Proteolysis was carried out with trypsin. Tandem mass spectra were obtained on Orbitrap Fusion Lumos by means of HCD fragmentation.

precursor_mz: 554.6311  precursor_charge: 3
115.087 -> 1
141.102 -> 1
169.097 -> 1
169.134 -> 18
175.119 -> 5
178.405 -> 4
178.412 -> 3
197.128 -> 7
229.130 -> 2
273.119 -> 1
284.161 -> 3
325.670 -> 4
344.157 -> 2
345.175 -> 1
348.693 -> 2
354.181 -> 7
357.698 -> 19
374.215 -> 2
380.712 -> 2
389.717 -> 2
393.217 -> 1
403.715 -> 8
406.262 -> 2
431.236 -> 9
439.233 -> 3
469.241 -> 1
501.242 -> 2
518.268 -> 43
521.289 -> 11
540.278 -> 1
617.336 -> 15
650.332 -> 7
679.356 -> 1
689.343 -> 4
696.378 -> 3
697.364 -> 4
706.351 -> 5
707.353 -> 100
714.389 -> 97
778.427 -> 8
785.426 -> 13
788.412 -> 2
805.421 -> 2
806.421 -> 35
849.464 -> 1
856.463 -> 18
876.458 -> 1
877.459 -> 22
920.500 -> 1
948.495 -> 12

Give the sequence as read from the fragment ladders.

Precursor m/z 554.6311, charge 3+, neutral mass 1660.871 Da.

y series, reading in from the C-terminus, initial value water plus a proton (19.018):
y1 175.119: +156.101 = R
y ion 374.215: +199.096 = tentatively A + Q, order unknown
y ion 431.236: +57.021 = G
y ion 518.268: +87.032 = S
y ion 617.336: +99.068 = V
y ion 714.389: +97.053 = P
y ion 785.426: +71.037 = A
y ion 856.463: +71.037 = A
From the end of the y ladder to the whole peptide (MH+): 805.42 = unidentified residues

Starting from a proton (1.007), the b series reads from the N-terminus:
b1 406.262: +405.255 = T with the terminal +304.21
b2 521.289: +115.027 = D
b3 650.332: +129.043 = E
b4 707.353: +57.021 = G
b5 806.421: +99.068 = V
b6 877.459: +71.038 = A
b7 948.495: +71.036 = A

From these steps alone: [TMTpro]-TDEGVAAPVSG{199.096}R.

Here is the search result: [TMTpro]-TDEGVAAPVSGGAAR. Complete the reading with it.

GAA weighs 199.096, for the gap of 199.096.
Peptide mass: 1660.871 Da (calculated).

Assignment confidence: 0.99
Ion assignments: 141.10 int AP-CO, 169.10 int AP, 169.13 int PV-CO, 175.12 y1, 197.13 int PV, 229.13 y2-NH3, 273.12 int SGGA, 284.16 int PVS, 348.69 y8-H2O++, 357.70 y8++, 374.22 y4, 393.22 y9++, 406.26 b1, 431.24 y5, 469.24 int PVSGGA, 501.24 y6-NH3, 518.27 y6, 521.29 b2, 617.34 y7, 650.33 b3, 679.36 a4, 689.34 b4-H2O, 696.38 y8-H2O, 697.36 y8-NH3, 707.35 b4, 714.39 y8, 778.43 a5, 785.43 y9, 788.41 b5-H2O, 806.42 b5, 849.46 a6, 856.46 y10, 877.46 b6, 920.50 a7, 948.50 b7